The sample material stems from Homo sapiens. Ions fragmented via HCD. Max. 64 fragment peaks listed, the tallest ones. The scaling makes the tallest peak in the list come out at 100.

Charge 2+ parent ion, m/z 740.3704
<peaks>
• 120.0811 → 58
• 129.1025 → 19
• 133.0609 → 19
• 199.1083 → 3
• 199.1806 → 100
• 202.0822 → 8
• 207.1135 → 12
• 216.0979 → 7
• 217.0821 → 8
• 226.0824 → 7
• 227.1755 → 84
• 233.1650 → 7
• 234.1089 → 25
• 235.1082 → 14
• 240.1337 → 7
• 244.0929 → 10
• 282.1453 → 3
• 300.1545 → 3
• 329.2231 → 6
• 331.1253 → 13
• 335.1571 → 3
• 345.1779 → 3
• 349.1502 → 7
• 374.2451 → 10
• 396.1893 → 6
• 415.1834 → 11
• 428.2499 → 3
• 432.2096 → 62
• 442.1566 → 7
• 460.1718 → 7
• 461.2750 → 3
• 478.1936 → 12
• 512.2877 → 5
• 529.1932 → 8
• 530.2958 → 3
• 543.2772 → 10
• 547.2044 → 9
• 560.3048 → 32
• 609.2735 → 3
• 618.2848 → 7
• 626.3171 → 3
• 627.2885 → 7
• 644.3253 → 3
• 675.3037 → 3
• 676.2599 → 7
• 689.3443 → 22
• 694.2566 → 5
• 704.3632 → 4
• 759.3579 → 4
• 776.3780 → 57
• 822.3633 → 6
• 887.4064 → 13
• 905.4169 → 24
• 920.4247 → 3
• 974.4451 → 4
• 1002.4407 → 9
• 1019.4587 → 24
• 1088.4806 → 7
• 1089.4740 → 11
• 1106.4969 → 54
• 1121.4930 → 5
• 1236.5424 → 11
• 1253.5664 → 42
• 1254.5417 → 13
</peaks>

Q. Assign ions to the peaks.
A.
y1+ +N 133.06
y2+ +T 234.11
y3+ +T 335.16
y4+ +P 432.21
y5+ +K 560.30
y6+ +E 689.34
y6++ 345.18
y7+ +S 776.38
y8+ +E 905.42
y9+ +N 1019.46
y10+ +S 1106.50
y11+ +F 1253.57
y11++ 627.29
b2+ +LL 227.18
b3+ +F 374.25
b4+ +S 461.28
b6+ +NE 704.36
y2-H2O+ 216.10
y2-NH3+ 217.08
y4-NH3+ 415.18
y5-NH3+ 543.28
y7-NH3+ 759.36
y8-H2O+ 887.41
y9-NH3+ 1002.44
y10-H2O+ 1088.48
y10-NH3+ 1089.47
y11-NH3+ 1236.54
y11-H2O++ 618.28
a2+ 199.18
int PT 199.11
int SN 202.08
int FS-CO 207.11
int NE-H2O 226.08
int FS 235.11
int NE 244.09
int PTT-H2O 282.15
int PTT 300.15
int SNE 331.13
int FSN 349.15
int KPTT 428.25
int NESE 460.17
int FSNE 478.19
immonium F 120.08

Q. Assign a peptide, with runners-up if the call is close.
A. LLFSNESEKPTTN (99%)